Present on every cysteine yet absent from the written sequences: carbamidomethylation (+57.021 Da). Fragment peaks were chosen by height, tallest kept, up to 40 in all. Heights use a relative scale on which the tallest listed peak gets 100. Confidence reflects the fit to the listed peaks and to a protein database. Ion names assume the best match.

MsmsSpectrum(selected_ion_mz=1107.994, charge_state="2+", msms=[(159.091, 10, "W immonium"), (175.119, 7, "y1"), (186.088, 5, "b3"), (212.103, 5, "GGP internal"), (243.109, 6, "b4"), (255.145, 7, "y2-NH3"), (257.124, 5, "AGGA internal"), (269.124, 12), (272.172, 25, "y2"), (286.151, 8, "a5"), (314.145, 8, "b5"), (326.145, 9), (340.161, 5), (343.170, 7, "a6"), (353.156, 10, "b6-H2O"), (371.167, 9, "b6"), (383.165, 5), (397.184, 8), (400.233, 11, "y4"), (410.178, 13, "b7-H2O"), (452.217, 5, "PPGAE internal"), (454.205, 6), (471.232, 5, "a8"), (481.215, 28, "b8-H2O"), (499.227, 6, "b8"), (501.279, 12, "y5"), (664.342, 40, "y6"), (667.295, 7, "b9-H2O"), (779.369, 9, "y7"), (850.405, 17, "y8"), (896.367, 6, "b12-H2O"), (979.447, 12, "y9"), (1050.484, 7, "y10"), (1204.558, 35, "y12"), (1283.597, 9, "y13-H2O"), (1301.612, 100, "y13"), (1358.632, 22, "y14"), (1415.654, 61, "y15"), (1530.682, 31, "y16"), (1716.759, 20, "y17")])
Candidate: GAGGAGGAWDGGPPGAEADYTGAPR (secure)
Mods: none
Calculated mass: 2213.9726 Da
Share of listed intensity explained: 93%
Cleavages seen: 19 of 24
Observed mass: 2213.973 Da

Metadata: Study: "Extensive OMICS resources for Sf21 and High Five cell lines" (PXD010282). Species in the dataset: Spodoptera frugiperda and Trichoplusia ni. Sample conditions: strain: Sf21; material: cells; extract: tryptic peptides, high pH reversed-phase prefractionated; method: MaxQuant Andromeda peak list, HCD FTMS. Proteins were subjected to digestion with trypsin. Multiply charged fragments may be listed at their singly charged m/z, since the data were charge-deconvoluted.